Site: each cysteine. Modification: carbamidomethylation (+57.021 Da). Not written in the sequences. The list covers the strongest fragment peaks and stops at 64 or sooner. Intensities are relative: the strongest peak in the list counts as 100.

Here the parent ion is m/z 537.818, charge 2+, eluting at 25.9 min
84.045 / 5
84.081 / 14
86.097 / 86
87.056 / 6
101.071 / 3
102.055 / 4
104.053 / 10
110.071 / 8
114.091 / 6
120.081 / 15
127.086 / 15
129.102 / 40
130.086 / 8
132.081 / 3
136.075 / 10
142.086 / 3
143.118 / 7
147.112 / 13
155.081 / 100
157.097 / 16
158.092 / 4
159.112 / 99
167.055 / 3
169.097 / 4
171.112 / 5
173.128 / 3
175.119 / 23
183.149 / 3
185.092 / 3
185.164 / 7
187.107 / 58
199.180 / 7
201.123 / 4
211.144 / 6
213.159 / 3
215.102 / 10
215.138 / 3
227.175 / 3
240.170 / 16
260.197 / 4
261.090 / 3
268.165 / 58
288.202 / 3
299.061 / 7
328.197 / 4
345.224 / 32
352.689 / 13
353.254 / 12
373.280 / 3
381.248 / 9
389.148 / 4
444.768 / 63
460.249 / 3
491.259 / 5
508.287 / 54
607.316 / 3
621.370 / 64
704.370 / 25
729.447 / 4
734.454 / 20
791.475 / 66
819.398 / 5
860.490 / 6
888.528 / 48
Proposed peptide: SVPGIIYGLR
Posterior probability: 99%
Mods: none
Chemical formula: C50H83N13O13
Calculated monoisotopic mass: 1073.6233 Da
Explained intensity: 73%
From protein: Pyruvate carboxyltransferase (Cthe_3157, A3DK73)
Observed mass: 1073.621 Da
Order not fixed by the main ion series: S1-V2
Identified fragments: 86.097 [imm(L/I)], 127.086 [int(PG-CO)], 136.075 [imm(Y)], 143.118 [int(GI-CO)], 155.081 [int(PG)], 158.092 [y1-NH3], 159.112 [a2], 169.097 [b2-H2O], 171.112 [int(GI)], 175.119 [y1], 187.107 [b2], 199.180 [int(II-CO)], 227.175 [int(II)], 268.165 [int(PGI)], 288.202 [y2], 328.197 [y3-NH3], 345.224 [y3], 381.248 [int(PGII)], 444.768 [y8++], 491.259 [y4-NH3], 508.287 [y4], 621.370 [y5], 734.454 [y6], 791.475 [y7], 888.528 [y8]

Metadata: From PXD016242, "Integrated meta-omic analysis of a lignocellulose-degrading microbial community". The sample: organism: SEM1b microbial consortium (Ruminiclostridium thermocellum, Coprothermobacter proteolyticus, Methanothermobacter thermautotrophicus and others); material: cells from culture; medium: spruce cellulose medium; time: 18 h. Digest: trypsin. Peptides were fragmented with HCD and the spectra were recorded on Q Exactive.